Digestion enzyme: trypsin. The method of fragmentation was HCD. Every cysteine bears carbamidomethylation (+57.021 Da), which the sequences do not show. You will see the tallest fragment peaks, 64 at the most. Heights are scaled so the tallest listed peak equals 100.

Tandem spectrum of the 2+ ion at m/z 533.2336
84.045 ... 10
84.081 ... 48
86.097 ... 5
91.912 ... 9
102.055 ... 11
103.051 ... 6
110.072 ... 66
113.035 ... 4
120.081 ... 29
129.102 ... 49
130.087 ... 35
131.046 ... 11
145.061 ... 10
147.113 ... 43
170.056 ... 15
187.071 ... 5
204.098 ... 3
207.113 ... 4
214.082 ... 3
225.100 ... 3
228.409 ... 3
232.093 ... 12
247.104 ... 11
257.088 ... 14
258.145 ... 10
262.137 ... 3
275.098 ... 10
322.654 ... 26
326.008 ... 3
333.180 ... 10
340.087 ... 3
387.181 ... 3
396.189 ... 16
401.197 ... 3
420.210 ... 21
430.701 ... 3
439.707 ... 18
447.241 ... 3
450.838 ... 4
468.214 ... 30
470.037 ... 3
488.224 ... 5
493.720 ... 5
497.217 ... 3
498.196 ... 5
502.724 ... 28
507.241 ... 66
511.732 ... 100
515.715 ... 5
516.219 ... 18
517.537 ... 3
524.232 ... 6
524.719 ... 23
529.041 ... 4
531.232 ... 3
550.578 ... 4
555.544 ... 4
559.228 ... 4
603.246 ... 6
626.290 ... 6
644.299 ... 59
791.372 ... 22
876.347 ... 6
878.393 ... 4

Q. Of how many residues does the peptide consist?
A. Residue count: 10.

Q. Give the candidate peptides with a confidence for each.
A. (+43.01)-SGSFHSSGEK
Probability: 99%
Other contenders: none

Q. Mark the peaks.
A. imm H at 110.072, y(5)+ at 507.241, y(6)+ at 644.299, y(1)-H2O+ at 129.102, imm K-NH3 at 84.081, y(1)+ at 147.113, y(1)-NH3+ at 130.087, y(9)++ at 468.214, imm F at 120.081, y(6)++ at 322.654, p-NH3++ at 524.719, y(7)+ at 791.372, y(4)+ at 420.210, y(8)++ at 439.707, y(7)++ at 396.189, b(2)-H2O+ at 170.056, b(3)-H2O+ at 257.088, internal SSG at 232.093, a(3)+ at 247.104, b(1)+ at 131.046, imm E at 102.055, y(2)-H2O+ at 258.145, internal GS at 145.061, y(3)+ at 333.180, imm E-H2O at 84.045, b(3)+ at 275.098, p-H2O++ at 524.232, a(1)+ at 103.051, y(6)-H2O+ at 626.290, internal GE at 187.071, y(8)+ at 878.393, b(5)+ at 559.228, y(7)-H2O++ at 387.181, internal SSG-H2O at 214.082, internal HS at 225.100, a(5)+ at 531.232, y(8)-H2O++ at 430.701

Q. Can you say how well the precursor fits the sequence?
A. The m/z should be 533.2334 in theory, so the error is +0.3 ppm.

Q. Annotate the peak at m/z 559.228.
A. The ion b(5)+ accounts for m/z 559.228: the first 5 residues (SGSFH), charge 1+.

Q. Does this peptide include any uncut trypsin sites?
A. No site was missed.

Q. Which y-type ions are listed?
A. y1, y3, y4, y5, y6, y7, y8 and y9.